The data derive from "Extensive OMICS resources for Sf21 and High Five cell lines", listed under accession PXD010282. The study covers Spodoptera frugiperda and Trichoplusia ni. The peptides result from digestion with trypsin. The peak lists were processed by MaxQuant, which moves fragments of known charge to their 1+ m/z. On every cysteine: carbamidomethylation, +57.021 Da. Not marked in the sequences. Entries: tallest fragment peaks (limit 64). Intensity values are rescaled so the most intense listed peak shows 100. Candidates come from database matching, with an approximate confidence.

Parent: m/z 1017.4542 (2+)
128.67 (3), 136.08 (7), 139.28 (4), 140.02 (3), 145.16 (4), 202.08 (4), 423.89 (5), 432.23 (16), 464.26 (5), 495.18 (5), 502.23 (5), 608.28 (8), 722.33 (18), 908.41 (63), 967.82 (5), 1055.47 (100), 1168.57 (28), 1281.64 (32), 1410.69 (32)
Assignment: SNSGDYELLFWNATTCR
Conf.: confident
Molecular formula: C88H128N24O30S
Monoisotopic mass: 2032.8949 Da
Precursor error: -0.5 ppm
Explained intensity: 84%
Backbone bonds with an ion: 8 of 16
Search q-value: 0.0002
From protein: Echinoderm microtubule-associated protein-like 2 isoform X1 (LOC113495774, A0A7E5VQQ3)
Protein positions: 755-771
Neutral mass: 2032.894 Da
Peaks accounted for: [(136.08, "imm. Y"), (202.08, "b2"), (608.28, "y5"), (722.33, "y6"), (908.41, "y7"), (1055.47, "y8"), (1168.57, "y9"), (1281.64, "y10"), (1410.69, "y11")]